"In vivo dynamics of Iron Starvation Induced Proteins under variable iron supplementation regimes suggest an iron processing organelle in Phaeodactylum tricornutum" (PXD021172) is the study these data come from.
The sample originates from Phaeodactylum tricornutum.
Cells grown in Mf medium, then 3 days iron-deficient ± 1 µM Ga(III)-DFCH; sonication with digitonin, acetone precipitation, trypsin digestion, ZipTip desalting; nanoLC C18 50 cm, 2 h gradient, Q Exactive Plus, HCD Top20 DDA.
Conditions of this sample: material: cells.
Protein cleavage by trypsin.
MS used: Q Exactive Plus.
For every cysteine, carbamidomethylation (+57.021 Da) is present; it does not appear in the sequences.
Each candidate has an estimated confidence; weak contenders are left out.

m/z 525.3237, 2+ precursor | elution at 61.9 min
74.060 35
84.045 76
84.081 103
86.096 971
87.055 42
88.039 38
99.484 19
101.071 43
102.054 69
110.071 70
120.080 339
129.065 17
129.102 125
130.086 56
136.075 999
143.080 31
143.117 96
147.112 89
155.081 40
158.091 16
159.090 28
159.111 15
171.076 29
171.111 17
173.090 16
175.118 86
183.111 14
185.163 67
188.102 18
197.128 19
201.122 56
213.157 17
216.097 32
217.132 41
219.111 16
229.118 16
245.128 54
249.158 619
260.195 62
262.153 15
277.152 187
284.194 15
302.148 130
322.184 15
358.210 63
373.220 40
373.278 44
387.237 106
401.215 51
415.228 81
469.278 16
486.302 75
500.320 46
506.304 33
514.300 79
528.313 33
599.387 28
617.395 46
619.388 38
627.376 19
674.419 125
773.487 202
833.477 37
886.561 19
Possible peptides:
1. YLVGPFIIK	99%
Matched intensity: 75%
Bonds covered: 7 of 8
Order taken from the database: P5-F6
Fragment ions: 84.081 imm. K-17, 86.096 imm. L/I, 120.080 imm. F, 129.102 y_1-18, 130.086 y_1-17, 136.075 imm. Y, 147.112 y_1, 155.081 internal-GP, 185.163 internal-LV-28, 213.157 internal-LV, 217.132 internal-PF-28, 245.128 internal-PF, 249.158 a_2, 260.195 y_2, 277.152 b_2, 302.148 internal-GPF, 358.210 b_3-18, 373.278 y_3, 401.215 internal-VGPF, 415.228 b_4-18, 617.395 y_5, 674.419 y_6, 773.487 y_7, 886.561 y_8